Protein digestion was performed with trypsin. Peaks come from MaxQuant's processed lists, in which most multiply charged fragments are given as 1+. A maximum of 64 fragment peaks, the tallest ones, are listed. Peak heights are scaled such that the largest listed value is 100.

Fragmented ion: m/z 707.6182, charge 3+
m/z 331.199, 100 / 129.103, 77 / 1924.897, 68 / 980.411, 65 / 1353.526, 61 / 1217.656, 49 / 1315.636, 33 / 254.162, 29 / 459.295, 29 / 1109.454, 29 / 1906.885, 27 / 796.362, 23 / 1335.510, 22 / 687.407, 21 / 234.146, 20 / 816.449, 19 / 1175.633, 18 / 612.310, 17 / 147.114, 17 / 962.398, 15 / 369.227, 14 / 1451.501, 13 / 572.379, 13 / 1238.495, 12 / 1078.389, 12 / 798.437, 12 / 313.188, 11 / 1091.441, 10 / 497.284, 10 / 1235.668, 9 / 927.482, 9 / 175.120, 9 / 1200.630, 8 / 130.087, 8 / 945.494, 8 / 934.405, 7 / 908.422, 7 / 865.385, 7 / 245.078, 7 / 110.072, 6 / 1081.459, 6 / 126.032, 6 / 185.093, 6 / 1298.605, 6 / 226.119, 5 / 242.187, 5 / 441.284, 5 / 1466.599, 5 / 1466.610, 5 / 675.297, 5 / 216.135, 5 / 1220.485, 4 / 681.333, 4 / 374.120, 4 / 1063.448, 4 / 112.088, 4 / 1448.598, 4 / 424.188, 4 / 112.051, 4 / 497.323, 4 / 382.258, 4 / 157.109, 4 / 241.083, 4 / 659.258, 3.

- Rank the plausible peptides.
  RPKDDS[Phospho]DS[Phospho]DEEDIKPSK
Probability correct: 99%

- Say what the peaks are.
  147.114 y1, 234.146 y2, 331.199 y3, 459.295 y4, 572.379 y5, 687.407 y6, 816.449 y7, 945.494 y8, 254.162 b2, 382.258 b3, 497.284 b4, 612.310 b5, 129.103 y1-H2O, 130.087 y1-NH3, 216.135 y2-H2O, 313.188 y3-H2O, 441.284 y4-H2O, 798.437 y7-H2O, 927.482 y8-H2O, 681.333 b6-H3PO4, 796.362 b7-H3PO4, 1078.389 b9-H3PO4, 1451.501 b12-H3PO4, 374.120 int DEE, 112.088 imm R-NH3

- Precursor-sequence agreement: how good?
  Taking 707.6189 as the calculated m/z, the error equals -1.0 ppm.

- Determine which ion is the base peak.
  The peak at m/z 331.199 is assigned to y3, which represents the last 3 residues (PSK), charge 1+.